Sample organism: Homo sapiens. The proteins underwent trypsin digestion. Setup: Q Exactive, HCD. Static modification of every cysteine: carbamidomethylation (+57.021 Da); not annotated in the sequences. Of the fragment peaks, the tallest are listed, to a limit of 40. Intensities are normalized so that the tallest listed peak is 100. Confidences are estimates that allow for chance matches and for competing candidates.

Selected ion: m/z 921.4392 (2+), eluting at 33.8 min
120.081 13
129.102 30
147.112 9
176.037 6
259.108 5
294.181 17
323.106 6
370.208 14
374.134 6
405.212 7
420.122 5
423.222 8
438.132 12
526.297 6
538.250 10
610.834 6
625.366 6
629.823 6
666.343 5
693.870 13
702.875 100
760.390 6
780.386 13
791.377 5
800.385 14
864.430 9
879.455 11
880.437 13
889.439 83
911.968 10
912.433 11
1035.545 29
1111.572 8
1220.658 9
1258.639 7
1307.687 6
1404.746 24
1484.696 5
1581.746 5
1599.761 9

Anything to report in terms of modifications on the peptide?
Yes, the peptide bears formylation on the N-terminus and oxidation on M1.

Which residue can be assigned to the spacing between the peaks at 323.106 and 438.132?
The gap amounts to 115.026; the matching residue is aspartate (D) at residue mass 115.027.

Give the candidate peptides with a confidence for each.
1. [+27.9949]-M[+15.9949]FDPSGKGVVNKDEFK - 90%

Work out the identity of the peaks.
147.112,y1
294.181,y2
423.222,y3
538.250,y4
666.343,y5
780.386,y6
879.455,y7
1035.545,y9
1220.658,y11
610.834,y11++
1307.687,y12
1404.746,y13
702.875,y13++
760.390,y14++
176.037,b1
323.106,b2
438.132,b3
129.102,y1-H2O
405.212,y3-H2O
693.870,y13-H2O++
259.108,b2-CH4SO
374.134,b3-CH4SO
420.122,b3-H2O
1484.696,b14-CH4SO
889.439,precursor-CH4SO++
912.433,precursor-H2O++
370.208,internal PSGK
526.297,internal PSGKGV
120.081,imm. F

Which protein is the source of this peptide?
Myosin regulatory light chain 2, atrial isoform (MYL7, Q01449), residues 113 to 128.